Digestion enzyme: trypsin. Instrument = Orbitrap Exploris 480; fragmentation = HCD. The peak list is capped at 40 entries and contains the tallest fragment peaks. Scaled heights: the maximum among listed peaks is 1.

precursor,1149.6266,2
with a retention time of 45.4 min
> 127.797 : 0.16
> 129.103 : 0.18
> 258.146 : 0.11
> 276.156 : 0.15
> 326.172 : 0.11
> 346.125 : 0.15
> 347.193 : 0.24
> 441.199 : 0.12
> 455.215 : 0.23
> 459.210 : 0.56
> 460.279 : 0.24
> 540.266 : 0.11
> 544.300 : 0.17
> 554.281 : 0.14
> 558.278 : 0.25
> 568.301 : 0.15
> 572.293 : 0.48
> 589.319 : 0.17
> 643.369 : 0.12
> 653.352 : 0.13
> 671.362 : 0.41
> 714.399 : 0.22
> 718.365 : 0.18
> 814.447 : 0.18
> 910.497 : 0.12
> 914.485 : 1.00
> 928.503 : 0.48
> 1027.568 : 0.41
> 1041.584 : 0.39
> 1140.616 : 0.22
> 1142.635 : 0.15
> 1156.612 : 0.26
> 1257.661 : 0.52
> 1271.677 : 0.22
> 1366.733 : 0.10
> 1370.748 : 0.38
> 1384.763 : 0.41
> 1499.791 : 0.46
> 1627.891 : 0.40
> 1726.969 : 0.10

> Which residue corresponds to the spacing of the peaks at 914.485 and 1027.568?
The difference is 113.083, which corresponds to leucine or isoleucine (L/I), residue mass 113.084.

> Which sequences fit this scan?
LSEELVKELTELPVEELAEK
Confidence: 99%
Next best: none found

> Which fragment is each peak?
129.103 [y1-H2O], 258.146 [y2-H2O], 276.156 [y2], 326.172 [internal-PVE], 346.125 [internal-SEE], 347.193 [y3], 441.199 [b4-H2O], 455.215 [internal-PVEE], 459.210 [b4], 460.279 [y4], 544.300 [a5], 554.281 [b5-H2O], 568.301 [internal-PVEEL], 572.293 [b5], 589.319 [y5], 643.369 [a6], 653.352 [b6-H2O], 671.362 [b6], 718.365 [y6], 814.447 [y14²⁺], 910.497 [b8-H2O], 914.485 [y8], 928.503 [b8], 1027.568 [y9], 1041.584 [b9], 1140.616 [prec-H2O²⁺], 1142.635 [b10], 1156.612 [y10], 1257.661 [y11], 1271.677 [b11], 1370.748 [y12], 1384.763 [b12], 1499.791 [y13], 1627.891 [y14], 1726.969 [y15]